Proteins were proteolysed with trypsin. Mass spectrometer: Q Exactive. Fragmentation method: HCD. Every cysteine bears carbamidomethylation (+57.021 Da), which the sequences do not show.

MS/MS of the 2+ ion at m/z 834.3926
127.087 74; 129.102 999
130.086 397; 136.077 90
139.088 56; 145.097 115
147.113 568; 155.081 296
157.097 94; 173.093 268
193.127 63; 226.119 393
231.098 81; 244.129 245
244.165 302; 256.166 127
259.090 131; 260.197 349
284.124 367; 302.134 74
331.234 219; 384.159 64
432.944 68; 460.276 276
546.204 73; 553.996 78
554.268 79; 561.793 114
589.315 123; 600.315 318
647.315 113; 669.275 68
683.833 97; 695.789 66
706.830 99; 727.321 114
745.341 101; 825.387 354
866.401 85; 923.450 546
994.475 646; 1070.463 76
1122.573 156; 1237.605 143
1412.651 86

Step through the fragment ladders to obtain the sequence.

The neutral mass is 1666.771 Da for the 2+ precursor at m/z 834.3926.

The y-ion series, read from the C-terminus, with a start of 19.018 (water plus a proton):
y1 147.113: +128.095 = K
y2 260.197: +113.084 = L/I
y3 331.234: +71.037 = A
y4 460.276: +129.042 = E
y5 589.315: +129.039 = E
y ion 923.450: +334.135 = an unread stretch
y ion 994.475: +71.025 = A
y ion 1122.573: +128.098 = K
y ion 1237.605: +115.032 = D
MH+ minus the last y ion: 430.17 = an unread stretch

b ions, from the N-terminus, starting at a proton (1.007):
b2 173.093: +172.086 = maybe A + T; order not shown
b3 302.134: +129.041 = E
b5 546.204: +244.070 = maybe D + E, or M(+15.99) + P; order not shown
b7 745.341: +199.137 = maybe A + K; order not shown

Given the precursor mass, the b ion at 302.134 and the y ion at 1237.605 break bonds that are 129.05 apart: E

That gives (172.086 Da)EEDKA(334.135 Da)EEALK; these steps do not settle the rest. Mass does not tell L from I, so L stands for either.

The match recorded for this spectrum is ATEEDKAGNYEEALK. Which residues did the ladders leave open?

The gap of 172.086 is AT, calculated 172.085.
The gap of 334.135 is GNY, calculated 334.128.
Calculated mass 1666.769 Da; observed 1666.771 Da.

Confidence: 99%
Annotated peaks: 147.113: y1, 260.197: y2, 331.234: y3, 460.276: y4, 589.315: y5, 923.450: y8, 994.475: y9, 1122.573: y10, 561.793: y10^2+, 1237.605: y11, 683.833: y12^2+, 173.093: b2, 302.134: b3, 546.204: b5, 745.341: b7, 669.275: b12^2+, 129.102: y1-H2O, 130.086: y1-NH3, 155.081: b2-H2O, 284.124: b3-H2O, 727.321: b7-H2O, 695.789: b13-H2O^2+, 145.097: a2, 825.387: prec-H2O^2+, 231.098: TE internal, 244.129: DK internal, 259.090: EE internal, 136.077: Y immonium